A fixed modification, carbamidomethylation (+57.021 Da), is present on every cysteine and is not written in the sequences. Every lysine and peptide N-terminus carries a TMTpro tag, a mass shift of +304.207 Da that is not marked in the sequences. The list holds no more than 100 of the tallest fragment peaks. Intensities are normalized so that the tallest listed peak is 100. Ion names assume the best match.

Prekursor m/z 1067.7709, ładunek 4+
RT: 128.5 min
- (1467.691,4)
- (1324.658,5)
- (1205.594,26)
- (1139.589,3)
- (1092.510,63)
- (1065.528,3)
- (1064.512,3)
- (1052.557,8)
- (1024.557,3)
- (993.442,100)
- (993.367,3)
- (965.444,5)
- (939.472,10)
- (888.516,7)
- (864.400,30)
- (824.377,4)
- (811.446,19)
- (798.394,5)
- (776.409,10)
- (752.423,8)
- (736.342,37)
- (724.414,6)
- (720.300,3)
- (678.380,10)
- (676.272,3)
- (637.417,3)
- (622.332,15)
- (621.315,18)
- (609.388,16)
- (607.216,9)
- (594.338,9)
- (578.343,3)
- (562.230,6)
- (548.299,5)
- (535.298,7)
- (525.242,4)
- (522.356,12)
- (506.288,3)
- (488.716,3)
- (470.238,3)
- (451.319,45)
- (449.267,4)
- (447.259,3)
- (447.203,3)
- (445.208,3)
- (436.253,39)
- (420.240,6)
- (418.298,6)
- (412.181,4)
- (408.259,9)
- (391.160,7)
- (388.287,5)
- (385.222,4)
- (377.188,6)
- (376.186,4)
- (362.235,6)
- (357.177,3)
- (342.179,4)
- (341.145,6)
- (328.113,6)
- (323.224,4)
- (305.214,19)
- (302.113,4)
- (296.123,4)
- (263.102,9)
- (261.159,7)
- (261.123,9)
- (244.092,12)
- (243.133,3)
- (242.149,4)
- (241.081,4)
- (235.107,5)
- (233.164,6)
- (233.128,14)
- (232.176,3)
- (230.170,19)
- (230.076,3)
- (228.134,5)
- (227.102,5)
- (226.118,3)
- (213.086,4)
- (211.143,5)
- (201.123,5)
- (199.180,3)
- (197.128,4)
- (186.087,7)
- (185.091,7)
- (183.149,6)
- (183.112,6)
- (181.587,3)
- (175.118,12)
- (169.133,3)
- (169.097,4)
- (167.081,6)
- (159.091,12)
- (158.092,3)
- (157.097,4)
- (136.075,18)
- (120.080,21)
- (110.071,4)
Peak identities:
Imm-F 120.080
Imm-Y 136.075
PS-28 internal 157.097
GQ-28 internal 158.092
Imm-W 159.091
PS-18 internal 167.081
PS internal 185.091
GQ internal 186.087
QV internal 228.134
DN internal 230.076
PY-28 internal 233.128
LF-28 internal 233.164
FD-28 internal 235.107
QI internal 242.149
DQ internal 244.092
PY internal 261.123
LF internal 261.159
FD internal 263.102
WD internal 302.113
cleaved tag 305.214
QEV internal 357.177
b1 362.235
LFD internal 376.186
FDQ internal 391.160
PSPY internal 445.208
PYW internal 447.203
b2 449.267
y1 451.319
b3 506.288
y2 522.356
PYWD internal 562.230
y3 609.388
b4 621.315
PYWDN internal 676.272
y4 724.414
b5 736.342
y5 811.446
b6 864.400
a7 965.444
b7 993.442
y7 1024.557
a8 1064.512
b8 1092.510
y8 1139.589
b9 1205.594
b11 1467.691
Best match: GSGDDQEVLFDQILMGQVDFPSPYWDNVSDSAK (99%)
Mods: only the fixed ones | Share of listed intensity explained: 64% | Backbone bonds with an ion: 17 of 32 | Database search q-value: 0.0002 | From protein: Serine/threonine-protein kinase DCLK1 (Dclk1, Q9JLM8) | Protein positions: 605-637 | Protein's organism: Mus musculus | Order not fixed by the main ion series: F10-D11, Q12-W25, N27-V28

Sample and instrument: Source organism: Mus musculus. Conditions of this sample: material: chondrocytes; extract: total protein (unenriched); fraction: 11. The protease here was trypsin. Spectra were acquired on Orbitrap Fusion Lumos.